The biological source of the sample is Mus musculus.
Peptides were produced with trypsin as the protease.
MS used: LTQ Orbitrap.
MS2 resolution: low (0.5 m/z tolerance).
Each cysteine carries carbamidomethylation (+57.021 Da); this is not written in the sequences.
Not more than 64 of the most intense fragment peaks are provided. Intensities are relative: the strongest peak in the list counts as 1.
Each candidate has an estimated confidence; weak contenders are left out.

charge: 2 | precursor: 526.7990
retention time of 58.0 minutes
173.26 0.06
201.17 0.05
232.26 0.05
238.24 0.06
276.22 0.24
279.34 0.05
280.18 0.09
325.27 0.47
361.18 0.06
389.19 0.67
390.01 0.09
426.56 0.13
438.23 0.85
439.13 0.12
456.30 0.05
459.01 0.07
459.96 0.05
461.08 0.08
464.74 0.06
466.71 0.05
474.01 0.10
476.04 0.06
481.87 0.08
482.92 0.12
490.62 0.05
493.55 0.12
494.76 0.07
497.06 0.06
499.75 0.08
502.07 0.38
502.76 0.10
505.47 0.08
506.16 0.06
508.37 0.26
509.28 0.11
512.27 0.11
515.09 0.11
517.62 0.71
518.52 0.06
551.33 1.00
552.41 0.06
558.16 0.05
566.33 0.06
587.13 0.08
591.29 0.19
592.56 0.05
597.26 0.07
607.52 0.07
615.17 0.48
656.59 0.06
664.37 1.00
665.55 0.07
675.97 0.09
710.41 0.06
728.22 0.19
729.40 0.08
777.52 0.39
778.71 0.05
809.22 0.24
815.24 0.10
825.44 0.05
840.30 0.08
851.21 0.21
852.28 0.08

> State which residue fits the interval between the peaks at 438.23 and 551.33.
The peaks are 113.10 apart, matching leucine or isoleucine (L/I) with residue mass 113.08.

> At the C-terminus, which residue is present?
Arginine, R.

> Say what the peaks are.
y2 +GR[Label:13C(6)] (238.24) | y3 +S (325.27) | y4 +I (438.23) | y5 +I (551.33) | y6 +I (664.37) | y7 +I (777.52) | b3 +CDI (389.19) | b4 +I (502.07) | b5 +I (615.17) | b6 +I (728.22) | b7 +S (815.24) | b5-H2O (597.26) | b6-H2O (710.41) | a3 (361.18) | y5++ or b2 (276.22) | p-H2O++ (517.62) | b3 M+1 (390.01) | y4 M+1 (439.13) | y5 M+1 (552.41) | y6 M+1 (665.55) | b6 M+1 (729.40) | y7 M+1 (778.71)

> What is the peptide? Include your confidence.
#1 CDIIIISGR[Label:13C(6)], 0.99

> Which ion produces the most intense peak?
mz=664.37; ion=y6; description=the last 6 residues (IIISGR), charge 1+

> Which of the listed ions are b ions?
b3, b4, b5, b6 and b7.

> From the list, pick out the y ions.
y2, y3, y4, y5, y6 and y7.